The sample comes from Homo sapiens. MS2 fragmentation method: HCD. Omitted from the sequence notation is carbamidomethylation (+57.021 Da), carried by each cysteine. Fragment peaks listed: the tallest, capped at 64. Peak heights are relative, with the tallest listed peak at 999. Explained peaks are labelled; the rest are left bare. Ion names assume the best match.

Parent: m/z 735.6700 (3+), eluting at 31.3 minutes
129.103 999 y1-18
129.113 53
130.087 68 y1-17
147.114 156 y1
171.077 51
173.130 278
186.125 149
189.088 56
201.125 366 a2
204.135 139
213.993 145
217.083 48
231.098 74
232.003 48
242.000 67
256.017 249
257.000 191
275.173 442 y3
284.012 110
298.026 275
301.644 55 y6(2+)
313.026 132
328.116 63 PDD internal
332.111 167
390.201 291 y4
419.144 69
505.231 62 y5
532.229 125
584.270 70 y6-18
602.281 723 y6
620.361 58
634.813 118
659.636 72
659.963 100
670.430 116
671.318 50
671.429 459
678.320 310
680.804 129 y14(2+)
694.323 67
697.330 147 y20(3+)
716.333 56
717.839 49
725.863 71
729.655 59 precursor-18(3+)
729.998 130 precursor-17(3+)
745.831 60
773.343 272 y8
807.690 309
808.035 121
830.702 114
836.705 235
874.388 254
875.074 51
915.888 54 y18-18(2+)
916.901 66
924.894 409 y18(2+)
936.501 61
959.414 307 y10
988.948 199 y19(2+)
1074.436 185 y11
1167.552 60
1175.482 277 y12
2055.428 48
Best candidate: DLKTEEEGKTDGEGNPDDGAK, probability 0.98
Calculated monoisotopic mass: 2203.9717 Da
From protein: Sodium channel regulatory subunit beta-2 (SCN2B, O60939)
Order not shown by the fragments: T4-E7, G8-K9, G12-E13, G14-N15, G19-A20